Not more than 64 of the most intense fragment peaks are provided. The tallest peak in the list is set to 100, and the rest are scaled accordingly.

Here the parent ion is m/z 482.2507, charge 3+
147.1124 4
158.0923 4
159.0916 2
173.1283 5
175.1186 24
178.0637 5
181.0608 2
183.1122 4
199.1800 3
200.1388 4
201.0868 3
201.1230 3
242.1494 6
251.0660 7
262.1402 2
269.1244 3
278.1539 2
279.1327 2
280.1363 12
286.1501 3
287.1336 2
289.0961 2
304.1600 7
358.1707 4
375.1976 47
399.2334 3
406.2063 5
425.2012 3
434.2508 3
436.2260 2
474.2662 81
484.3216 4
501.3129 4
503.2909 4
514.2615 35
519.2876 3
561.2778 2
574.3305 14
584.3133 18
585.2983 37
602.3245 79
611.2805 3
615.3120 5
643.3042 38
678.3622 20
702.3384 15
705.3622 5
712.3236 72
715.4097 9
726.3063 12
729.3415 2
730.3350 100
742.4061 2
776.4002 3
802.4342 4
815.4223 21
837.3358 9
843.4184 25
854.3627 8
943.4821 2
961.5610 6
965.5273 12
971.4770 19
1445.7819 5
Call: RELDESLQVAER
Conf.: secure, 99%
Modifications: none; Calculated monoisotopic mass: 1443.7318 Da; Mass error: -1.0 ppm; Share of listed intensity explained: 80%; Bond coverage: 10 of 11; Organism: Homo sapiens; Observed mass: 1443.730 Da; Order not shown by the fragments: R1-E2
Peak labels: y1 at 175.1186 | y2 at 304.1600 | y3 at 375.1976 | y4 at 474.2662 | y5 at 602.3245 | y6 at 715.4097 | y7 at 802.4342 | b2 at 286.1501 | b3 at 399.2334 | b4 at 514.2615 | b5 at 643.3042 | b6 at 730.3350 | b7 at 843.4184 | b8 at 971.4770 | y1-NH3 at 158.0923 | y2-NH3 at 287.1336 | y3-NH3 at 358.1707 | y5-H2O at 584.3133 | y5-NH3 at 585.2983 | b2-NH3 at 269.1244 | b6-H2O at 712.3236 | a5 at 615.3120 | a6 at 702.3384 | a7 at 815.4223 | a8 at 943.4821 | int SL-CO at 173.1283 | int SL-H2O at 183.1122 | int AE at 201.0868 | int SL at 201.1230 | int LQ at 242.1494

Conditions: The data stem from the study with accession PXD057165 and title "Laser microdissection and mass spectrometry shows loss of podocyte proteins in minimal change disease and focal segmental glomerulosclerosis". Organism: Homo sapiens. Proteolytic enzyme: trypsin. The instrument in this experiment was Q Exactive.